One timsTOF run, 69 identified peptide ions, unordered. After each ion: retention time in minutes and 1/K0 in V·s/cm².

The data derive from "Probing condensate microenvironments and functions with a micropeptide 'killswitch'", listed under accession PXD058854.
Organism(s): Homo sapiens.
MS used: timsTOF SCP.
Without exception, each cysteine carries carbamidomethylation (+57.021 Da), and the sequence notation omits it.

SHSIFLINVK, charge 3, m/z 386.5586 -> 1/K0 0.705, RT 37.5 min
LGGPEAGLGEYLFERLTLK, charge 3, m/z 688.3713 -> 1/K0 0.903, RT 57.1 min
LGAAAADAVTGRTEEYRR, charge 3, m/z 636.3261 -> 1/K0 0.903, RT 20.7 min
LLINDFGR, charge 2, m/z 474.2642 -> 1/K0 0.822, RT 36.2 min
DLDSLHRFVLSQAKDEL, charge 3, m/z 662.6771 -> 1/K0 0.862, RT 44.7 min
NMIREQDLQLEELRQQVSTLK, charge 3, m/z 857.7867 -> 1/K0 1.075, RT 41.9 min
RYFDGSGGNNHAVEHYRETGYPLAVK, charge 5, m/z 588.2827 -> 1/K0 0.913, RT 26.0 min
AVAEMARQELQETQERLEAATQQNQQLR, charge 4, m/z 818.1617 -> 1/K0 1.013, RT 45.1 min
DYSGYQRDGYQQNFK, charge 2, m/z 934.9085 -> 1/K0 1.091, RT 20.4 min
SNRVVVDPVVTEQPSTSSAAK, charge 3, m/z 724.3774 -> 1/K0 0.891, RT 25.5 min
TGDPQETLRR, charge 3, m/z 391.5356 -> 1/K0 0.696, RT 12.5 min
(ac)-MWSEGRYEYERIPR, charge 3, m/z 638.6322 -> 1/K0 0.904, RT 36.1 min
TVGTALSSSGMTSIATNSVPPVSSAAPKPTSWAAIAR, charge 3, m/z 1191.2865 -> 1/K0 1.208, RT 46.9 min
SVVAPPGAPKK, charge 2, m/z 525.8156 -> 1/K0 0.863, RT 14.4 min
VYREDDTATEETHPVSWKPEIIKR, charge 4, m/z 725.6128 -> 1/K0 0.966, RT 27.1 min
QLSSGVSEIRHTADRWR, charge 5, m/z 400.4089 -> 1/K0 0.729, RT 26.4 min
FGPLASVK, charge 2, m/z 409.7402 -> 1/K0 0.728, RT 28.2 min
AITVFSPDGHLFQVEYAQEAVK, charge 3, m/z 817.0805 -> 1/K0 1.035, RT 48.2 min
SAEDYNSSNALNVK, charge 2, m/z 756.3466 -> 1/K0 1.001, RT 20.6 min
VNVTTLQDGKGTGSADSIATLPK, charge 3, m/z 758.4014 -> 1/K0 1.075, RT 32.9 min
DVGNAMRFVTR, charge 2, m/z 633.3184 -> 1/K0 0.937, RT 21.8 min
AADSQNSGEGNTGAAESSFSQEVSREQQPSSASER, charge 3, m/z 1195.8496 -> 1/K0 1.087, RT 24.7 min
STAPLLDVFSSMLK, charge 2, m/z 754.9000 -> 1/K0 1.029, RT 63.1 min
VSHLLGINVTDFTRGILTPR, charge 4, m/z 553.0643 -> 1/K0 0.839, RT 53.1 min
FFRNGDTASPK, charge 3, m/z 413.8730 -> 1/K0 0.711, RT 14.2 min
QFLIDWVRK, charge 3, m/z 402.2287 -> 1/K0 0.714, RT 41.5 min
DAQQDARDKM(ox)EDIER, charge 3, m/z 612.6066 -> 1/K0 0.848, RT 20.7 min
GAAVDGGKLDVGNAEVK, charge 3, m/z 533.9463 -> 1/K0 0.850, RT 22.9 min
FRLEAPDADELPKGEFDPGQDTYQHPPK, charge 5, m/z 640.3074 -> 1/K0 0.951, RT 37.7 min
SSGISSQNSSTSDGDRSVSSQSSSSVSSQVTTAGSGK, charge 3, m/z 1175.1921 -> 1/K0 1.080, RT 18.3 min
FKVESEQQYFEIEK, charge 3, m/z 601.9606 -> 1/K0 0.855, RT 34.0 min
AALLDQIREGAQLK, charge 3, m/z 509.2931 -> 1/K0 0.799, RT 37.7 min
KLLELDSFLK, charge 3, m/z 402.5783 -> 1/K0 0.727, RT 44.8 min
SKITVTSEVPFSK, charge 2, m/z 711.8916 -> 1/K0 0.997, RT 29.4 min
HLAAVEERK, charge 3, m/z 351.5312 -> 1/K0 0.688, RT 11.1 min
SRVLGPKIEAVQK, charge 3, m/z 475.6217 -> 1/K0 0.862, RT 18.4 min
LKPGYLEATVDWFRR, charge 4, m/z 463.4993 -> 1/K0 0.779, RT 44.0 min
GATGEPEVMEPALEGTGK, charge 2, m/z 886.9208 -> 1/K0 1.064, RT 31.3 min
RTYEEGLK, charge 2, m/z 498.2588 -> 1/K0 0.852, RT 12.3 min
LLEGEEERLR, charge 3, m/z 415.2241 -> 1/K0 0.735, RT 20.8 min
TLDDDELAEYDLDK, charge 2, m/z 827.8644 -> 1/K0 1.051, RT 35.5 min
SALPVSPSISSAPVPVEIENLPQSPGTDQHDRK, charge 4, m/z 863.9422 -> 1/K0 1.014, RT 44.5 min
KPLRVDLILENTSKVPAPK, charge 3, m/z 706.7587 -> 1/K0 0.951, RT 36.3 min
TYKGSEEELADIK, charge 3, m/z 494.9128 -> 1/K0 0.777, RT 21.9 min
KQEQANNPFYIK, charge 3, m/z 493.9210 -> 1/K0 0.789, RT 25.6 min
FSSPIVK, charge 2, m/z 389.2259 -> 1/K0 0.745, RT 23.1 min
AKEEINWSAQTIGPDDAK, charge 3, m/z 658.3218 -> 1/K0 0.903, RT 26.5 min
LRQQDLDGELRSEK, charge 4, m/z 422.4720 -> 1/K0 0.732, RT 18.7 min
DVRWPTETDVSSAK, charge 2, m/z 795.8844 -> 1/K0 1.035, RT 28.3 min
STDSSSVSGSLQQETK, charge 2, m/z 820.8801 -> 1/K0 1.033, RT 17.0 min
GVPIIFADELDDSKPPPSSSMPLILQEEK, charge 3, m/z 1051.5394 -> 1/K0 1.073, RT 55.0 min
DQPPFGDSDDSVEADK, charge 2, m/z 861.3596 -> 1/K0 1.049, RT 24.0 min
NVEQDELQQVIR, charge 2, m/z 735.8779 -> 1/K0 0.990, RT 33.9 min
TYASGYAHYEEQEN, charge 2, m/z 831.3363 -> 1/K0 1.042, RT 18.6 min
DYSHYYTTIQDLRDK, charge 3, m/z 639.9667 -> 1/K0 0.903, RT 32.5 min
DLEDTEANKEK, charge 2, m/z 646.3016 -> 1/K0 0.931, RT 11.5 min
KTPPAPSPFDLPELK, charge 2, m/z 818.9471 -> 1/K0 1.064, RT 41.9 min
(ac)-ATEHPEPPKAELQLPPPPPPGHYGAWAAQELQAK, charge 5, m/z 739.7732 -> 1/K0 1.010, RT 43.9 min
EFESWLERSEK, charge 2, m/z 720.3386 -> 1/K0 1.029, RT 31.5 min
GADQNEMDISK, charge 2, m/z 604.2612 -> 1/K0 0.903, RT 15.4 min
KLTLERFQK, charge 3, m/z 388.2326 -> 1/K0 0.712, RT 19.1 min
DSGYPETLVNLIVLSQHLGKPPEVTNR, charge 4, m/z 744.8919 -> 1/K0 0.914, RT 59.5 min
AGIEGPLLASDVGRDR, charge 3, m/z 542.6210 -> 1/K0 0.801, RT 32.8 min
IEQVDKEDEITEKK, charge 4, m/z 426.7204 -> 1/K0 0.737, RT 14.5 min
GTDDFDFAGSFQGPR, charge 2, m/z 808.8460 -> 1/K0 1.021, RT 40.2 min
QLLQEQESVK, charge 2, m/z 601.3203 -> 1/K0 0.920, RT 19.9 min
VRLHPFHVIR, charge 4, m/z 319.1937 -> 1/K0 0.667, RT 22.1 min
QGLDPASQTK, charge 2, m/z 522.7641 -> 1/K0 0.850, RT 13.9 min
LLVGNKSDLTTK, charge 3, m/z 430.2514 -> 1/K0 0.766, RT 20.6 min